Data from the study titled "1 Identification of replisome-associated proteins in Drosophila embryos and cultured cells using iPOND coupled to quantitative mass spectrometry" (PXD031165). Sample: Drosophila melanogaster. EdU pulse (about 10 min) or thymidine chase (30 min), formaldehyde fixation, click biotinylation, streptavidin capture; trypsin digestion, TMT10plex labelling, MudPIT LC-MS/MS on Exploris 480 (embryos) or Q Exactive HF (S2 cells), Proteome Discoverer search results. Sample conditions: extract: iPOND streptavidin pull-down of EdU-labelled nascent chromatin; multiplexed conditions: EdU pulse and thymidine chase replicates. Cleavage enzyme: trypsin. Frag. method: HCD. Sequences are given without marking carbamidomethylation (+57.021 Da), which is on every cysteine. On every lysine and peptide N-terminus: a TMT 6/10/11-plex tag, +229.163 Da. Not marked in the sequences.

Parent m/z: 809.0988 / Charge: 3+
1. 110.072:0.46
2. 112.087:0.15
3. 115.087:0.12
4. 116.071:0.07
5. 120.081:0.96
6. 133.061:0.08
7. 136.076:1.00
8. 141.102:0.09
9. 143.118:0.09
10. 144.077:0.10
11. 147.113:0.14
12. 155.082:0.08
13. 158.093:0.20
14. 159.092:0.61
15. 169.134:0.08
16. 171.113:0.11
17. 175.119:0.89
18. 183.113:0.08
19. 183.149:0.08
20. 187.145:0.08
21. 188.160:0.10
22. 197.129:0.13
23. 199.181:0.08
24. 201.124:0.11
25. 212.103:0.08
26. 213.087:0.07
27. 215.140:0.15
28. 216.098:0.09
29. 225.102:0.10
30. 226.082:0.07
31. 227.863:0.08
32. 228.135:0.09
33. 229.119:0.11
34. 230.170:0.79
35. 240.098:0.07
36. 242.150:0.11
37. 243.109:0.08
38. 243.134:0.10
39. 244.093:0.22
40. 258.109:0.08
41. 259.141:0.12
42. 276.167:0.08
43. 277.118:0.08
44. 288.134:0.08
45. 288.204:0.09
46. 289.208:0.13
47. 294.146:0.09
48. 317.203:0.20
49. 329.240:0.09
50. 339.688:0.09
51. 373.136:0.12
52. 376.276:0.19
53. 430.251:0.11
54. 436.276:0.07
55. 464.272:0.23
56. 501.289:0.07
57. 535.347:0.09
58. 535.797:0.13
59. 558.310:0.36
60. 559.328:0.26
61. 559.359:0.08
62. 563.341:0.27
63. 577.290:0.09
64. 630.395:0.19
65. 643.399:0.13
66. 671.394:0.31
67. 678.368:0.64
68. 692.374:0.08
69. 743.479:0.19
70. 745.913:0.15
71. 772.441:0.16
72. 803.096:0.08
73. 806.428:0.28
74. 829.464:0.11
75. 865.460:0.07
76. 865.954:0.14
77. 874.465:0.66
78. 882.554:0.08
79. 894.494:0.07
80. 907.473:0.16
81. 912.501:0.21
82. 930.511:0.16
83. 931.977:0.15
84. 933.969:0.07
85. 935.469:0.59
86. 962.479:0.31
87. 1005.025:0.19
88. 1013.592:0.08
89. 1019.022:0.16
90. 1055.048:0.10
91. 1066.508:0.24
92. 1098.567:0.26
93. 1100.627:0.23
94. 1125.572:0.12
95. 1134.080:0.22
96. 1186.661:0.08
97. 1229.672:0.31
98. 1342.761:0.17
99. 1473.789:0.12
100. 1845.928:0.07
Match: SFVDQEMIESMRLAGLLTR - 99%
Modifications: only the fixed ones
Molecular formula: C102[13C]4H178N27[15N]O32S2
Theoretical neutral mass: 2424.2708 Da
Precursor mass error: +1.6 ppm
Bond coverage: 15 of 18
Source protein: Small ribosomal subunit protein uS9m (mRpS9, Q8SXF0)
Position in protein: 353-371
Organism: Drosophila melanogaster
Observed mass: 2424.275 Da
Order not shown by the fragments: I8-E9, S10-R12
Fragment annotation:
112.09 → Imm-R-NH3
120.08 → Imm-F
143.12 → internal-GL-CO
158.09 → y1-NH3+
171.11 → internal-GL
175.12 → y1+
187.15 → internal-LT-CO
197.13 → internal-LT-H2O
215.14 → internal-LT
216.10 → internal-DQ-CO
230.17 → tag ion
240.10 → internal-QE-H2O
242.15 → internal-LAG
243.13 → internal-IE
244.09 → internal-DQ
258.11 → internal-QE
259.14 → y2-NH3+
276.17 → y2+
289.21 → a1+
317.20 → b1+
373.14 → internal-DQE
436.28 → a2+
464.27 → b2+
535.35 → a3+
559.33 → y10++
559.36 → y5+
563.34 → b3+
630.40 → y6+
671.39 → y12-H2O++
678.37 → b4+
743.48 → y7+
745.91 → y13++
803.10 → p-H2O+++
806.43 → b5+
865.46 → y15-H2O++
865.95 → y15-NH3++
874.47 → y15++
882.55 → y8-NH3+
907.47 → a6+
931.98 → y16++
933.97 → b14++
935.47 → b6+
962.48 → b15++
1013.59 → y9-NH3+
1019.02 → b16++
1055.05 → y18++
1066.51 → b7+
1100.63 → y10-NH3+
1229.67 → y11-NH3+
1342.76 → y12-NH3+
1473.79 → y13-NH3+
1845.93 → y16-NH3+